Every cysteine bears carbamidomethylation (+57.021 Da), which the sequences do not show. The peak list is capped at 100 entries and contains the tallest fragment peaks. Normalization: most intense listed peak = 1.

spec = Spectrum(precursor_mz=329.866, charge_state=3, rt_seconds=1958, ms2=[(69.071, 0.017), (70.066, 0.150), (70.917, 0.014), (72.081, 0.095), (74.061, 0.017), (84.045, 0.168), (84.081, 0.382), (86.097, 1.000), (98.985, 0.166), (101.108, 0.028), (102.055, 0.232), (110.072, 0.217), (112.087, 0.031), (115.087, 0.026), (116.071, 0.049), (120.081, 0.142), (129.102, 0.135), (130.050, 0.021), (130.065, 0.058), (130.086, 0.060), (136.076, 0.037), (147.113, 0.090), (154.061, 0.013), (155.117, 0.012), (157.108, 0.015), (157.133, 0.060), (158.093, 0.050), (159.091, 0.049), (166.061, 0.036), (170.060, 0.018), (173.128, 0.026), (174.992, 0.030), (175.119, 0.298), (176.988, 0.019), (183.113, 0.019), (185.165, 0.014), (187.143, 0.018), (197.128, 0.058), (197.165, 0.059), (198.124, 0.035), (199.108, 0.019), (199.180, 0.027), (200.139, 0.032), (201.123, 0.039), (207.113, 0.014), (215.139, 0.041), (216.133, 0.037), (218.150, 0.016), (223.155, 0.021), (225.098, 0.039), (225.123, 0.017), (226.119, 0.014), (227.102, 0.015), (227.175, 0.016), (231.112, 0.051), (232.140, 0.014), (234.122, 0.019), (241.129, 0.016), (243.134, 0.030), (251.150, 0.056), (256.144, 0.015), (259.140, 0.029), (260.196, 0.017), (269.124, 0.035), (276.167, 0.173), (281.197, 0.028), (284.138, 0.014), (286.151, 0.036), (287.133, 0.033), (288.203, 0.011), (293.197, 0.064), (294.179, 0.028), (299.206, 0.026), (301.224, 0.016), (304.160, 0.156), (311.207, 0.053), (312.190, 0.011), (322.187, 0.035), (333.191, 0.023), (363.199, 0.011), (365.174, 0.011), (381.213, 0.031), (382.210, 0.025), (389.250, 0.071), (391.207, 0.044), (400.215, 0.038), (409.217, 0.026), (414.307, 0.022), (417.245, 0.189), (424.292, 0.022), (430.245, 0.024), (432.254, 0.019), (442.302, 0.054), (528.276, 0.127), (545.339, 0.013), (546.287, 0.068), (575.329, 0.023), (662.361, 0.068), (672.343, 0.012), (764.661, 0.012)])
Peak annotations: y1 +R (175.119), y2 +E (304.160), y3 +L (417.245), y4 +E (546.287), y7²⁺ +SIL (430.245), b2 +KS (216.133), b4 +IL (442.302), y1-H2O (157.108), y1-NH3 (158.093), y2-H2O (286.151), y2-NH3 (287.133), y3-NH3 (400.215), y4-H2O (528.276), b2-H2O (198.124), b2-NH3 (199.108), b3-H2O (311.207), b3-NH3 (312.190), b4-H2O (424.292), a1 (101.108), a3 (301.224), a4 (414.307), imm. E-H2O (84.045), imm. K-NH3 (84.081), imm. L/I (86.097), imm. E (102.055), imm. R-NH3 (112.087)
Candidate: KSILELER
P(correct): 0.99
Mods: none
Molecular formula: C43H78N12O14
Calculated monoisotopic mass: 986.5760 Da
Explained intensity: 51%
Bond coverage: 6 of 7
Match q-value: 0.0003
Measured neutral mass: 986.576 Da
Order taken from the database: none

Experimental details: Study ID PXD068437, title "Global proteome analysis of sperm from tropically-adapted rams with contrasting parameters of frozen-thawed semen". Derived from Ovis aries. Sample conditions: strain: hair sheep. Proteolytic enzyme: trypsin. Tandem mass spectra were obtained on Q Exactive Plus.